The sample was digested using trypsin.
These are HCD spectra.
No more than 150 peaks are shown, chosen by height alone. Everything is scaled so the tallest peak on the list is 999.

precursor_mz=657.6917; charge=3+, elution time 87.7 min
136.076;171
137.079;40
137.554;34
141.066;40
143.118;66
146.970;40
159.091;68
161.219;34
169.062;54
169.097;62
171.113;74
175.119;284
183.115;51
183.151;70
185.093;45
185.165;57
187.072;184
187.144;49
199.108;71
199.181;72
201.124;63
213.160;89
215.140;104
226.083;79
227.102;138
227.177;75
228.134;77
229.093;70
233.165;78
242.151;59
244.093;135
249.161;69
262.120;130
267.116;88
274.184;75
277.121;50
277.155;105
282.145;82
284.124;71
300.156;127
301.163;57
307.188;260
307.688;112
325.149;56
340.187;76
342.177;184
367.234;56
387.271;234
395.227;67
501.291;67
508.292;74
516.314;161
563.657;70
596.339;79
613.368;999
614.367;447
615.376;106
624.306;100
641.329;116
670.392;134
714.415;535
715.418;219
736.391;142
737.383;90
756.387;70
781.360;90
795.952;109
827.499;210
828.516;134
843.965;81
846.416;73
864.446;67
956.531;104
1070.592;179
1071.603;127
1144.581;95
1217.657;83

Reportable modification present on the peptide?
No, there is none to report.

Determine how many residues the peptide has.
Residue count: 17.

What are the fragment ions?
175.12: y1
274.18: y2
387.27: y3
516.31: y4
613.37: y5
307.19: y5++
714.42: y6
827.50: y7
956.53: y8
1070.59: y9
1217.66: y10
187.07: b2
300.16: b3
641.33: b6
1144.58: b10
596.34: y5-NH3
169.06: b2-H2O
282.15: b3-H2O
395.23: b4-H2O
624.31: b6-NH3
736.39: b7-H2O
737.38: b7-NH3
143.12: int. GI-CO
171.11: int. GI
185.17: int. IV-CO
187.14: int. LT-CO
199.11: int. TP
199.18: int. II-CO
213.16: int. IV
215.14: int. LT
226.08: int. NE-H2O
227.10: int. PE
227.18: int. II
228.13: int. IN
229.09: int. NN
244.09: int. NE
262.12: int. FN
340.19: int. PEI
342.18: int. INN
307.69: y5++ iso1
614.37: y5 iso1
615.38: y5 iso2
715.42: y6 iso1
1071.60: y9 iso1

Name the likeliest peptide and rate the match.
EGIINNLFNELTPEIVR 0.99

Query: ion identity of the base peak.
The signal at m/z 613.368 corresponds to y5, namely the last 5 residues (PEIVR), charge 1+.

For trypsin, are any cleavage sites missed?
No site was missed.

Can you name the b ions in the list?
b2, b3, b6 and b10.

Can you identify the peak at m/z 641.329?
The ion b6 gives the peak at m/z 641.329; it corresponds to the first 6 residues (EGIINN), charge 1+.